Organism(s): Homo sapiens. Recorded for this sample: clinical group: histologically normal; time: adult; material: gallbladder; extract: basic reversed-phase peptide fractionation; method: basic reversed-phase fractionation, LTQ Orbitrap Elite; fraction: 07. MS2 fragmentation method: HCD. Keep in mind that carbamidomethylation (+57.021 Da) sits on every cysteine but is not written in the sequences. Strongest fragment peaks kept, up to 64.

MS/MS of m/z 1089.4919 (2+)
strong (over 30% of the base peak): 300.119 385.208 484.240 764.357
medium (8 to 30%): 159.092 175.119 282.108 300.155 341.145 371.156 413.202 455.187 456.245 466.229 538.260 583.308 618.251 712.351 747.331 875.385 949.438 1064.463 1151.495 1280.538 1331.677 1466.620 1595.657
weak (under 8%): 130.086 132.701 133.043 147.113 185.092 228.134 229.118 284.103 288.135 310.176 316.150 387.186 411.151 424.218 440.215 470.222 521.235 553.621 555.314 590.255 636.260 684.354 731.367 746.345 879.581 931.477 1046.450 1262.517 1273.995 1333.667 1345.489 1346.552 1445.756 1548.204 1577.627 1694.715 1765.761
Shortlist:
* PSDIAVEWESN(deam)GQPENNYK, 90%
Mods: deamidation on N11; Calculated mass: 2176.9549 Da; Bonds covered: 15 of 18; Measured neutral mass: 2176.969 Da
Marked peaks: y1 = 147.113, y2 = 310.176, y3 = 424.218, y4 = 538.260, y6 = 764.357, y8 = 949.438, y9 = 1064.463, y10 = 1151.495, y11 = 1280.538, y12 = 1466.620, y13 = 1595.657, y14 = 1694.715, y15 = 1765.761, b2 = 185.092, b3 = 300.119, b4 = 413.202, b5 = 484.240, b6 = 583.308, b7 = 712.351, y1-NH3 = 130.086, y4-NH3 = 521.235, y6-H2O = 746.345, y6-NH3 = 747.331, y7-NH3 = 875.385, y9-H2O = 1046.450, y11-H2O = 1262.517, b3-H2O = 282.108, b5-H2O = 466.229, a4 = 385.208, a5 = 456.245, a6 = 555.314, a7 = 684.354, int. DI = 229.118, int. DIA = 300.155, int. SDI = 316.150, int. PEN = 341.145, int. SDIA = 387.186, int. PENN = 455.187, int. PENNY = 618.251, imm W = 159.092